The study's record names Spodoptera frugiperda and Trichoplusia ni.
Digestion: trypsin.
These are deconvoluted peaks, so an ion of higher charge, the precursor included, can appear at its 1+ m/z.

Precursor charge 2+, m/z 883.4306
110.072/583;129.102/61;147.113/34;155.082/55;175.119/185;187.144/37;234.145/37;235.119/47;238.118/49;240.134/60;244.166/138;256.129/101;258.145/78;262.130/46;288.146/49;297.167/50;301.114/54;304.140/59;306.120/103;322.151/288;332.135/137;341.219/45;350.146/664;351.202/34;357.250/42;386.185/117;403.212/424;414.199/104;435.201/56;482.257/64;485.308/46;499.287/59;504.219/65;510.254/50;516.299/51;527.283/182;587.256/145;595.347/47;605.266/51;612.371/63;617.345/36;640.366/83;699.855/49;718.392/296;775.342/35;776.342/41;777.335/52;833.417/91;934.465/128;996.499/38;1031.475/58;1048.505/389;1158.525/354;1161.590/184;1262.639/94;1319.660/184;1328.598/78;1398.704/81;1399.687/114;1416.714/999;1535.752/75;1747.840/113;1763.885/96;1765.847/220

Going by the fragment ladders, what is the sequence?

Precursor (2+) at m/z 883.4306: neutral mass 1764.847 Da.

y ladder from the C-terminus, baseline water + proton = 19.018:
y1 175.119: +156.101 = R
y3 403.212: +228.093 = a gap (could be D + L/I, or E + V, or M + P, or N + N, in either order)
y4 516.299: +113.087 = L/I
y5 617.345: +101.046 = T
y6 718.392: +101.047 = T
y7 833.417: +115.025 = D
y8 934.465: +101.048 = T
y9 1048.505: +114.040 = N
y10 1161.590: +113.085 = L/I
y11 1262.639: +101.049 = T
y12 1319.660: +57.021 = G
y13 1416.714: +97.054 = P
The whole peptide (MH+) lies 349.14 above the last y ion, matching a gap (could be W + Y, in either order)

b series, read from the N-terminus, starting from a proton (1.007):
b? 350.146: +349.139 = a gap (could be W + Y, in either order)
b? 504.219: +154.073 = a gap (could be G + P, in either order)
b? 605.266: +101.047 = T

From these steps alone: {349.139}PGTLNTDTTL{228.093}R. Read L as L or I.

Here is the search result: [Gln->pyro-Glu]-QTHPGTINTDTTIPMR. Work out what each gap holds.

- [Gln->pyro-Glu]-QTH: calculated 349.139, observed 349.139
- PM: calculated 228.093, observed 228.093
Whole peptide: calculated 1764.846 Da, measured 1764.847.

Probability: 99%
Peak assignments: 175.12 -> y1, 403.21 -> y3, 516.30 -> y4, 617.35 -> y5, 718.39 -> y6, 833.42 -> y7, 934.47 -> y8, 1048.51 -> y9, 1161.59 -> y10, 1262.64 -> y11, 1319.66 -> y12, 1416.71 -> y13, 350.15 -> b3, 504.22 -> b5, 605.27 -> b6, 386.19 -> y3-NH3, 1031.48 -> y9-NH3, 1398.70 -> y13-H2O, 1399.69 -> y13-NH3, 699.86 -> y13-H2O^2, 1535.75 -> y14-H2O, 332.14 -> b3-H2O, 587.26 -> b6-H2O, 322.15 -> a3, 1765.85 -> parent, 155.08 -> internal PG, 235.12 -> internal HP, 238.12 -> internal PGT-H2O, 256.13 -> internal PGT, 110.07 -> imm H